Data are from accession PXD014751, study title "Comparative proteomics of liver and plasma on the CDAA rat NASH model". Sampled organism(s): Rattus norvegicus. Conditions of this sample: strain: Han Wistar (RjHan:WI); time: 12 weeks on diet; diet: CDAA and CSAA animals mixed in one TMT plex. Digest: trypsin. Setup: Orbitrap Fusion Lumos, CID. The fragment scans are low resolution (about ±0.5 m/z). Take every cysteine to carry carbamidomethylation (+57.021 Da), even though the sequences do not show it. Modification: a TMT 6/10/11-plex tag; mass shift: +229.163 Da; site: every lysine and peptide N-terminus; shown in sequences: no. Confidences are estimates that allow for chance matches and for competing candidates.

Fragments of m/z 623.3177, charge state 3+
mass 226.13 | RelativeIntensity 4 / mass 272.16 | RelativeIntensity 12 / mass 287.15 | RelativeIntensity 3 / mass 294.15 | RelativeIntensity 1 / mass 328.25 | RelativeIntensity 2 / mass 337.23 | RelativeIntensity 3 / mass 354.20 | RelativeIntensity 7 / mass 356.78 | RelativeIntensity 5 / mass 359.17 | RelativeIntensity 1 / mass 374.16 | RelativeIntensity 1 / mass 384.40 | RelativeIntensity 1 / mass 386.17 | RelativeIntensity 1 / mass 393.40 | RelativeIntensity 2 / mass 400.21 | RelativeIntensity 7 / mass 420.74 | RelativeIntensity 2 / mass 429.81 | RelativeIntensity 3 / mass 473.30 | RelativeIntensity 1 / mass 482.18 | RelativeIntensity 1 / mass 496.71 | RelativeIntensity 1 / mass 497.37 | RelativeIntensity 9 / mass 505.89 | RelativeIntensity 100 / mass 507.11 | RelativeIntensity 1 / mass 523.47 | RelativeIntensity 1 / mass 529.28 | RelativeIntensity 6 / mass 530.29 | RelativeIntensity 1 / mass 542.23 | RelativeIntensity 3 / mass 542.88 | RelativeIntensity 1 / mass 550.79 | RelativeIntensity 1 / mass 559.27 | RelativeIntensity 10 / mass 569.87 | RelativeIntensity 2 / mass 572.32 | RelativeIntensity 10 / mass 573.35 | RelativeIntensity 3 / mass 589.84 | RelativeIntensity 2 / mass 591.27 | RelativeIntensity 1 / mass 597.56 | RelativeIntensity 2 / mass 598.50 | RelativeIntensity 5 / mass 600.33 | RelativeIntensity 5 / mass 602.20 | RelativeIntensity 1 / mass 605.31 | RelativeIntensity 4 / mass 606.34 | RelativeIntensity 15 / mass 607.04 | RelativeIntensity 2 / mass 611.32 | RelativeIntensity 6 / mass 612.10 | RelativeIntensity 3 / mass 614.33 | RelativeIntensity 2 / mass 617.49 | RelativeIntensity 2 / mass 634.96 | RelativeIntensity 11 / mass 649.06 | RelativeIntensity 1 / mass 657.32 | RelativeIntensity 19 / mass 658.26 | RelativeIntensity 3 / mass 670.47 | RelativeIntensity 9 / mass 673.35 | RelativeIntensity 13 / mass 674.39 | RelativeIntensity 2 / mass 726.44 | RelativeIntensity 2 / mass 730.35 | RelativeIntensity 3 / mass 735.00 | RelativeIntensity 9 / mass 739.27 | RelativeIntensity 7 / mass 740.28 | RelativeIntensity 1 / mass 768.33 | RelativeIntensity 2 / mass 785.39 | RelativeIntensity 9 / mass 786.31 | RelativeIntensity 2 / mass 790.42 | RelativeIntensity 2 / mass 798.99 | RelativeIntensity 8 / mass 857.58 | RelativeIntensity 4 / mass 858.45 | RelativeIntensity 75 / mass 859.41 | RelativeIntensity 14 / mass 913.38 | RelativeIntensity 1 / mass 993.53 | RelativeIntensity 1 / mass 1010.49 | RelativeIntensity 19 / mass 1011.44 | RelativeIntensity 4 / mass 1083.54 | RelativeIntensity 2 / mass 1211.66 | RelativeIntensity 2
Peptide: ENVTGQPQQGAEQPR [very strong, 99%]
Molecular formula: C74[13C]4H127N24[15N]O28
Precursor mass error: -4.0 ppm
Intensity explained: 78%
Bond coverage: 10 of 14
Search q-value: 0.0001
Species: Rattus norvegicus
Peptide ends: one end was not made by the enzyme
Order taken from the database: E1-V3, P7-Q8, P14-R15
Peak annotations: 272.16 y2 | 400.21 y3 | 529.28 y4 | 600.33 y5 | 657.32 y6 | 785.39 y7 | 1010.49 y9 | 505.89 y9(2+) | 598.50 y11(2+) | 572.32 b3 | 673.35 b4 | 337.23 b4(2+) | 730.35 b5 | 858.45 b6 | 1083.54 b8 | 542.23 b8(2+) | 1211.66 b9 | 606.34 b9(2+) | 634.96 b10(2+) | 670.47 b11(2+) | 735.00 b12(2+) | 798.99 b13(2+) | 530.29 y4 isotope | 573.35 b3 isotope | 658.26 y6 isotope | 674.39 b4 isotope | 786.31 y7 isotope | 859.41 b6 isotope | 1011.44 y9 isotope